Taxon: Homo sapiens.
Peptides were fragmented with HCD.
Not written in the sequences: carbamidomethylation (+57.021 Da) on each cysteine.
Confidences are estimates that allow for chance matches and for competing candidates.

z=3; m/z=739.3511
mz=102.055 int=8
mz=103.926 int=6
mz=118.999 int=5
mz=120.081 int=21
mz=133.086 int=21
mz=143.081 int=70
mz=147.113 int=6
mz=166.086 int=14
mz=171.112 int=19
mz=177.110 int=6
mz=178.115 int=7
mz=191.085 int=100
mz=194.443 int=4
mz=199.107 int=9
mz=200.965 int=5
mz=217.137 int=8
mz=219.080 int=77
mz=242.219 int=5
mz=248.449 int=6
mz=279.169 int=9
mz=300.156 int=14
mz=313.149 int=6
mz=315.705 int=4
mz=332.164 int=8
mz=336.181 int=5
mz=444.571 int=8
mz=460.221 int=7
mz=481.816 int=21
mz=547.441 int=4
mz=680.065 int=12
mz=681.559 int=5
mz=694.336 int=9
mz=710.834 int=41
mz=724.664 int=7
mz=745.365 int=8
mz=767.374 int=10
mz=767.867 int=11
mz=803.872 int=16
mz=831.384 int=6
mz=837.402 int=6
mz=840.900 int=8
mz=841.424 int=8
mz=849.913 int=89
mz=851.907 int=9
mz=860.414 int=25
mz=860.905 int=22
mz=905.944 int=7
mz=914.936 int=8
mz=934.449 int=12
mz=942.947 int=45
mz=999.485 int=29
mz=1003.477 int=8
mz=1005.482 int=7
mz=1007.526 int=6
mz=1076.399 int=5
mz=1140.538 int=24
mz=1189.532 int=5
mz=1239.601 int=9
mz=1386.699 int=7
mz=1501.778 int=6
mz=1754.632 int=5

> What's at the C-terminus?
Phenylalanine [F].

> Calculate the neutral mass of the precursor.
It is 2215.031 Da, since (m/z − 1.00728) × 3 gives that value.

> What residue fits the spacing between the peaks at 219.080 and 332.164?
The interval measures 113.084 and matches leucine or isoleucine (L/I), residue mass 113.084.

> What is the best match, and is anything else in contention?
SMIGEPTNFVHTAHVGSGDLF, 99%

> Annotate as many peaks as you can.
| m/z | ion |
|---|---|
| 102.055 | E immonium |
| 120.081 | F immonium |
| 166.086 | y1 |
| 171.112 | internal IG |
| 191.085 | a2 |
| 199.107 | internal PT |
| 219.080 | b2 |
| 279.169 | y2 |
| 300.156 | internal IGE |
| 313.149 | internal PTN |
| 332.164 | b3 |
| 460.221 | internal PTNF |
| 694.336 | y7 |
| 831.384 | y8 |
| 840.900 | y16-H2O²⁺ |
| 849.913 | y16²⁺ |
| 934.449 | y18-NH3²⁺ |
| 942.947 | y18²⁺ |
| 999.485 | y19²⁺ |
| 1003.477 | y10 |
| 1140.538 | y11 |
| 1239.601 | y12 |
| 1386.699 | y13 |

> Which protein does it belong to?
CDC42 small effector protein 2 (CDC42SE2, Q9NRR3), residues 27 to 47.

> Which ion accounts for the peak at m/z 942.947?
The ion observed at m/z 942.947 is y18²⁺. It represents the last 18 residues (GEPTNFVHTAHVGSGDLF), charge 2+.

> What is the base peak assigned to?
The peak at m/z 191.085 is the ion a2, which here means the first 2 residues (SM), charge 1+, minus CO.

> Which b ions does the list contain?
b2 and b3.